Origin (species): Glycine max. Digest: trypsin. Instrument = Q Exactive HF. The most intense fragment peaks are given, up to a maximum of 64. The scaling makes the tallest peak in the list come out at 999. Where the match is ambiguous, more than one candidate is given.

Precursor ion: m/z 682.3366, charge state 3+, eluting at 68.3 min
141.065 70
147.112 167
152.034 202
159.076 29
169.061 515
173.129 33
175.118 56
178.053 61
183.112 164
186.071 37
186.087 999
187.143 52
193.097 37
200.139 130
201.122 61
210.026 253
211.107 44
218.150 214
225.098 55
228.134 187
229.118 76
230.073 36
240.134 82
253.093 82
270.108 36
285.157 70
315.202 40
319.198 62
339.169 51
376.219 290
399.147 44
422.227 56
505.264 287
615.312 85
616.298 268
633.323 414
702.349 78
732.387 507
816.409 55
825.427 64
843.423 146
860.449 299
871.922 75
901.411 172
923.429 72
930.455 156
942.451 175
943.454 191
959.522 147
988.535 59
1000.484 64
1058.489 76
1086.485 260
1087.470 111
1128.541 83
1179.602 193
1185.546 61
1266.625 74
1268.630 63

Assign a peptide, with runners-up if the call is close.
GQVELDHSGYVQVQEGTAK
Posterior probability: 0.99

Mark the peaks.
y1 +K 147.112
y2 +A 218.150
y3 +T 319.198
y4 +G 376.219
y5 +E 505.264
y6 +Q 633.323
y7 +V 732.387
y8 +Q 860.449
y9 +V 959.522
y11 +GY 1179.602
y12 +S 1266.625
y13++ +H 702.349
y15++ +LD 816.409
y17++ +VE 930.455
b2 +GQ 186.087
b3 +V 285.157
b9 923.429
b10 +Y 1086.485
b11 +V 1185.546
y2-H2O 200.139
y2-NH3 201.122
y6-H2O 615.312
y6-NH3 616.298
y8-NH3 843.423
y16-H2O++ 871.922
b2-NH3 169.061
a10 1058.489
internal GT-H2O 141.065
internal GT 159.076
internal VE-H2O 211.107
internal HS 225.098
internal QV 228.134
internal VE 229.118
internal DH 253.093

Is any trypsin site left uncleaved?
Missed cleavages: none.

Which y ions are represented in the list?
y1, y2, y3, y4, y5, y6, y7, y8, y9, y11, y12, y13, y15 and y17.

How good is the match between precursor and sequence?
The error is +0.9 ppm, given a calculated m/z of 682.3360.

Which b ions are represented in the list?
b2, b3, b9, b10 and b11.